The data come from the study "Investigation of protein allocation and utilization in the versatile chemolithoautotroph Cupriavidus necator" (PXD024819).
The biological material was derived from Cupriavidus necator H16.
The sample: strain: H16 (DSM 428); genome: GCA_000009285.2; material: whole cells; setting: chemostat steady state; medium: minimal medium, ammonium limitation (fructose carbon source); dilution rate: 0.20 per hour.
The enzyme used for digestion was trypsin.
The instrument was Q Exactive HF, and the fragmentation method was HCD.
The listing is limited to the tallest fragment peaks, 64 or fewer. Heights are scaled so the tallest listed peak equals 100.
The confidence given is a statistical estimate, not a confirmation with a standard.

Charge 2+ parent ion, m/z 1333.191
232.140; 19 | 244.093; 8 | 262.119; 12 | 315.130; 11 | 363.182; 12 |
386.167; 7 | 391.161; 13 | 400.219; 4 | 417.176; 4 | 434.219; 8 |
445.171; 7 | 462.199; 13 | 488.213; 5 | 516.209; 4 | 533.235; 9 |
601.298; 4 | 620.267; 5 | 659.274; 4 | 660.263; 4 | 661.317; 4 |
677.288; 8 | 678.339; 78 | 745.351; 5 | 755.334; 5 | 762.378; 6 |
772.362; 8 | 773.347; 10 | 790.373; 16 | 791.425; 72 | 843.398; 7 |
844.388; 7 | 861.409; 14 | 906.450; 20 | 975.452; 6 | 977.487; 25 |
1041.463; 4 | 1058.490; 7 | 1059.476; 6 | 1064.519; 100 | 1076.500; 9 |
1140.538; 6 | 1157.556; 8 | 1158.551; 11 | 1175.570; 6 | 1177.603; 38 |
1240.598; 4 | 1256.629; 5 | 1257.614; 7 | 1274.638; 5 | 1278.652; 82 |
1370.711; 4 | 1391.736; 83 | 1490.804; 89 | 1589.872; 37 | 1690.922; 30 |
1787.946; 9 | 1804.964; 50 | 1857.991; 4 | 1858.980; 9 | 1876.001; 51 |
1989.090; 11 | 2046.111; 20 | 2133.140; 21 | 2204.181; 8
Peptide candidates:
  FNEAASGLANTVVLTISADLPFAMGR: almost certain
Mods: none; Bonds covered: 22 of 25; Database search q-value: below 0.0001; Protein's organism: Cupriavidus necator; Neutral mass: 2664.367 Da; Order taken from the database: F1-N2, P21-F22, G25-R26
Ions assigned: [(232.140, "y2"), (363.182, "y3"), (434.219, "y4"), (678.339, "y6"), (791.425, "y7"), (906.450, "y8"), (977.487, "y9"), (1064.519, "y10"), (1177.603, "y11"), (1278.652, "y12"), (1391.736, "y13"), (1490.804, "y14"), (1589.872, "y15"), (1690.922, "y16"), (1804.964, "y17"), (1876.001, "y18"), (1989.090, "y19"), (2046.111, "y20"), (2133.140, "y21"), (2204.181, "y22"), (262.119, "b2"), (391.161, "b3"), (462.199, "b4"), (533.235, "b5"), (620.267, "b6"), (677.288, "b7"), (790.373, "b8"), (861.409, "b9"), (975.452, "b10"), (1076.500, "b11"), (1175.570, "b12"), (1274.638, "b13"), (661.317, "y6-NH3"), (1787.946, "y17-NH3"), (1857.991, "y18-H2O"), (1858.980, "y18-NH3"), (445.171, "b4-NH3"), (516.209, "b5-NH3"), (659.274, "b7-H2O"), (660.263, "b7-NH3"), (772.362, "b8-H2O"), (773.347, "b8-NH3"), (843.398, "b9-H2O"), (844.388, "b9-NH3"), (1058.490, "b11-H2O"), (1059.476, "b11-NH3"), (1157.556, "b12-H2O"), (1158.551, "b12-NH3"), (1256.629, "b13-H2O"), (1257.614, "b13-NH3"), (762.378, "a8"), (244.093, "int NE"), (315.130, "int NEA"), (386.167, "int NEAA"), (400.219, "int LANT")]